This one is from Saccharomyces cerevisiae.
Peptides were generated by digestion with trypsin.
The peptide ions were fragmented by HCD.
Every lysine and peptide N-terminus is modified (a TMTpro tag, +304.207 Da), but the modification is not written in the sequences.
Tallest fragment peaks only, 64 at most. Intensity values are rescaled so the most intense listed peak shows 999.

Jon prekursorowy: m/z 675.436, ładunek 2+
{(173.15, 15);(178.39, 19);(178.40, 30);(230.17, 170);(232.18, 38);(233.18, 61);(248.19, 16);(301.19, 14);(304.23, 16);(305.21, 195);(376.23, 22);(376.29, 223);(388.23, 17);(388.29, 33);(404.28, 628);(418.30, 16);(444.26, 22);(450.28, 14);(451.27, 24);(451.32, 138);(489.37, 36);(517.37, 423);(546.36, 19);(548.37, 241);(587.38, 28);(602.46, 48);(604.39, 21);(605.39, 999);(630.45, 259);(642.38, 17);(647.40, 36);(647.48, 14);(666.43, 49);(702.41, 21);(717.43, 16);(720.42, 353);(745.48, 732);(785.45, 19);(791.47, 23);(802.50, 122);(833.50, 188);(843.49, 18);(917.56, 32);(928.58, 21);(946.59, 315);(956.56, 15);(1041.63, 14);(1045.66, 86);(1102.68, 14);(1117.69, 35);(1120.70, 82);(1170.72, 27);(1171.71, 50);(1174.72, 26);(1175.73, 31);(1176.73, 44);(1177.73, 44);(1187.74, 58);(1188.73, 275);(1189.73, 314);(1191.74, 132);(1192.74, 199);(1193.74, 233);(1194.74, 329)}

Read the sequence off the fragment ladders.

The precursor appears at m/z 675.436 with charge 2+; its neutral mass is 1348.857 Da.

y series from the C-terminal end, starting value H2O + H+ (19.018):
y1 451.32: +432.30 = K(+304.21)
y2 548.37: +97.05 = P
y3 605.39: +57.02 = G
y4 720.42: +115.03 = D
y5 833.50: +113.08 = L/I
y6 946.59: +113.09 = L/I
Remaining mass between the last y ion and MH+: 403.27 = V with the terminal +304.21

The b ions, taken from the N-terminus, build up from a proton (1.007):
b1 404.28: +403.27 = V with the terminal +304.21
b2 517.37: +113.09 = L/I
b3 630.45: +113.08 = L/I
b4 745.48: +115.03 = D
b5 802.50: +57.02 = G
Whole peptide (MH+, less water) minus the last b ion: 529.35 = perhaps K(+304.21) + P (order unknown)

Peptide matched to the spectrum: VLIDGPK, computed mass 1348.858 Da. The mass differences alone cannot distinguish L from I.

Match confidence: 99%
Annotation: {"451.32": "y1", "548.37": "y2", "605.39": "y3", "720.42": "y4", "833.50": "y5", "946.59": "y6", "404.28": "b1", "517.37": "b2", "630.45": "b3", "745.48": "b4", "802.50": "b5", "587.38": "y3-H2O", "702.41": "y4-H2O", "928.58": "y6-H2O", "376.29": "a1", "489.37": "a2", "602.46": "a3", "666.43": "prec-H2O++", "305.21": "tag ion"}